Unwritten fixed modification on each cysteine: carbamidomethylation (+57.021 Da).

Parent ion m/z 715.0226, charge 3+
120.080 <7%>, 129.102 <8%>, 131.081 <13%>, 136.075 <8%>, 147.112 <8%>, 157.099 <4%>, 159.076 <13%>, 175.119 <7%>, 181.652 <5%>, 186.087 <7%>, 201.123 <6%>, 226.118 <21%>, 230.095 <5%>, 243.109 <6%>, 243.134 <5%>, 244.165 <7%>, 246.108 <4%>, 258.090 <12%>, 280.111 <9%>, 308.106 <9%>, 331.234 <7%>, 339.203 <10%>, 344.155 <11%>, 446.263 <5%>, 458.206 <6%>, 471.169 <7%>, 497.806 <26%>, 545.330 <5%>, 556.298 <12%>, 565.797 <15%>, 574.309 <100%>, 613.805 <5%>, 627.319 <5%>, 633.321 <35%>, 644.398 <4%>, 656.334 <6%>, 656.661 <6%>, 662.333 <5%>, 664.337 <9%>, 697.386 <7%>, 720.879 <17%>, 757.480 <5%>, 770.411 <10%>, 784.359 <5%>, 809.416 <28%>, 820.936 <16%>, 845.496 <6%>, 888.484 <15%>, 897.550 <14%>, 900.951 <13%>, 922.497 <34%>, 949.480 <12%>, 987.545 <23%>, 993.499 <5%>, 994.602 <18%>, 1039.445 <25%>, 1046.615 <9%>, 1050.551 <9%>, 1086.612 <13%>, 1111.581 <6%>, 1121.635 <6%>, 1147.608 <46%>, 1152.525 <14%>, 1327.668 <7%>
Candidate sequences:
1. SASPCTVLTDGCHLVVDALK 99%
Mods: only the fixed ones
Calculated monoisotopic mass: 2142.0449 Da
Bonds covered: 15 of 19
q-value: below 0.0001
Source protein: Probable oxalyl-CoA decarboxylase OxcA (oxcA, O53639)
Species: Mycobacterium tuberculosis
Peak assignments:
- y1, 147.112
- y3, 331.234
- y4, 446.263
- y5, 545.330
- y6, 644.398
- y7, 757.480
- y10, 1111.581
- y10^2, 556.298
- y11^2, 613.805
- y12, 1327.668
- y12^2, 664.337
- y13^2, 720.879
- y14^2, 770.411
- y15^2, 820.936
- y16^2, 900.951
- y17^2, 949.480
- y17^3, 633.321
- y18^3, 662.333
- b2, 159.076
- b3, 246.108
- y1-H2O, 129.102
- a2, 131.081
- int PCTV, 458.206

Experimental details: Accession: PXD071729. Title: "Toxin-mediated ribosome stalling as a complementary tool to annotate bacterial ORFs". Origin (species): Mycobacterium tuberculosis H37Rv. Digestion protease: trypsin. The mass spectrometer was Orbitrap Eclipse.